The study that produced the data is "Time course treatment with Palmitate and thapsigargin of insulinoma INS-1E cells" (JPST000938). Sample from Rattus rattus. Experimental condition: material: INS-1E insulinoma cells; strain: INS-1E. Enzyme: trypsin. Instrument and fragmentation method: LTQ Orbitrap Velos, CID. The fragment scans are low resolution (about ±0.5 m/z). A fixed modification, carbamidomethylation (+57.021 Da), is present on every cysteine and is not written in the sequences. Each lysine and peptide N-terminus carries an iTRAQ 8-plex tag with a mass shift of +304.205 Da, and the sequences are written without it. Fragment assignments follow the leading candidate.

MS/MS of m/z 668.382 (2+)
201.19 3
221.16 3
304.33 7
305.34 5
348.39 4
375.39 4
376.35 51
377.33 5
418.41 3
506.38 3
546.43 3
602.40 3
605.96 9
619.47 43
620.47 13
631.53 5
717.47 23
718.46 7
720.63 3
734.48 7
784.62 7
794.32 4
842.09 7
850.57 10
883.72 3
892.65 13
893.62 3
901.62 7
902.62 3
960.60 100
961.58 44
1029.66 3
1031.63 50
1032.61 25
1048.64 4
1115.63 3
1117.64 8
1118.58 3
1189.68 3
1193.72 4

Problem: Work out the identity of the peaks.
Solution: 506.38 is y4, 619.47 is y5 +L, 734.48 is y6 +D, 960.60 is y8 +PE, 376.35 is b1 +A, 717.47 is b4 +PED, 901.62 is b6 +LA, 1048.64 is b7 +F, 418.41 is y3-NH3, 348.39 is a1, 377.33 is b1 13C, 620.47 is y5 13C, 718.46 is b4 13C, 902.62 is b6 13C, 961.58 is y8 13C

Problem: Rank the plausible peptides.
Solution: APEDLAFLR
Confidence: near certain, 99%

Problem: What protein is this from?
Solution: Mannosyl-oligosaccharide glucosidase (Mogs, O88941, Rattus norvegicus), residues 524 to 532.